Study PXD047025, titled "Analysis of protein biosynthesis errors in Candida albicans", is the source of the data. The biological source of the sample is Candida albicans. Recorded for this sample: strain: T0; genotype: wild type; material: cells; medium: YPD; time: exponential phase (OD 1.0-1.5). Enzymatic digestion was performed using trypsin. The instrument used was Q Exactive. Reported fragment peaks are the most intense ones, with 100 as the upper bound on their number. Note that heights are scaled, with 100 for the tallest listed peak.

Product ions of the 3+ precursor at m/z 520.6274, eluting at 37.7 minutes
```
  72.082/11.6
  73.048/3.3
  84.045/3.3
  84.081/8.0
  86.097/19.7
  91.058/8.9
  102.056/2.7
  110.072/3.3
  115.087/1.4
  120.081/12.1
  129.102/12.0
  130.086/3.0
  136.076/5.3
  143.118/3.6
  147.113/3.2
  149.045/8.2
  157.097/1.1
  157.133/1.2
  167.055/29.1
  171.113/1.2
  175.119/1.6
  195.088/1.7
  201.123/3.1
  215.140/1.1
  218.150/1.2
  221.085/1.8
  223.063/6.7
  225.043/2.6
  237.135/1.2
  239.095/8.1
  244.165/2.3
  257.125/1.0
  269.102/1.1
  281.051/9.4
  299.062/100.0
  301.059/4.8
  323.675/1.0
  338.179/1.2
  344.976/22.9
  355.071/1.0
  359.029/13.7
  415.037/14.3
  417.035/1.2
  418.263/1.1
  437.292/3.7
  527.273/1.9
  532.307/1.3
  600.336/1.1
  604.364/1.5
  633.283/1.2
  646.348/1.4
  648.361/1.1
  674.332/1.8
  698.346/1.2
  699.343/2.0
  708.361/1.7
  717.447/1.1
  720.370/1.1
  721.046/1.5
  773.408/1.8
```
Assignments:
- 147.113: y1+
- 532.307: y5+
- 527.273: b4+
- 674.332: b5+
- 773.408: b6+
- 129.102: y1-H2O+
- 130.086: y1-NH3+
- 72.082: imm. V
- 84.045: imm. Q-NH3
- 84.081: imm. K-NH3
- 86.097: imm. L/I
- 120.081: imm. F
Leading candidate: [Carbamidomethyl]-ARQNFVGVVISQGK
Confidence in the match: doubtful, 30%
Neutral mass: 1558.860 Da